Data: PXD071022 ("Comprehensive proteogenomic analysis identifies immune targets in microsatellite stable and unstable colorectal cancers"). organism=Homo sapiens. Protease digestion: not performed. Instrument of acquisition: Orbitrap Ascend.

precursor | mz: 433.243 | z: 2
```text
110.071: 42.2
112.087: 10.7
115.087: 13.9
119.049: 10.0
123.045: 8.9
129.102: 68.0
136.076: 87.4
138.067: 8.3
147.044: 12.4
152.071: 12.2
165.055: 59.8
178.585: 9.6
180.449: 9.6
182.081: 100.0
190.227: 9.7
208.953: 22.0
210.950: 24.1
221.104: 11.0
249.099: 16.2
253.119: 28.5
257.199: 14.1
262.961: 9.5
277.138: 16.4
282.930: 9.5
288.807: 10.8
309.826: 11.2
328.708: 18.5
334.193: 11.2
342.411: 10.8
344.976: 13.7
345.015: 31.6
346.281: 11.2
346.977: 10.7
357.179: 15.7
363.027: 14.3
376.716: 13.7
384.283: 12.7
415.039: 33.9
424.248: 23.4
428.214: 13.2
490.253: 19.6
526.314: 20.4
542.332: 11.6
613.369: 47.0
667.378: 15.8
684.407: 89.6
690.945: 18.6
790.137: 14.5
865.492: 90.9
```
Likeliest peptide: KKPTSAAY (highly likely)
Elemental formula: C39H64N10O12
Intensity explained: 36%
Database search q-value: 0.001
Taxon: Homo sapiens
Precursor neutral mass: 864.471 Da
Order not fixed by the main ion series: P3-S5
Fragment assignments: immonium Y (136.076), y1 (182.081), y2 (253.119), b2 (257.199), b7-NH3 2+ (334.193), internal PTSA (357.179), internal PTSAA (428.214), b5 (542.332), b6 (613.369), b7-NH3 (667.378), b7 (684.407)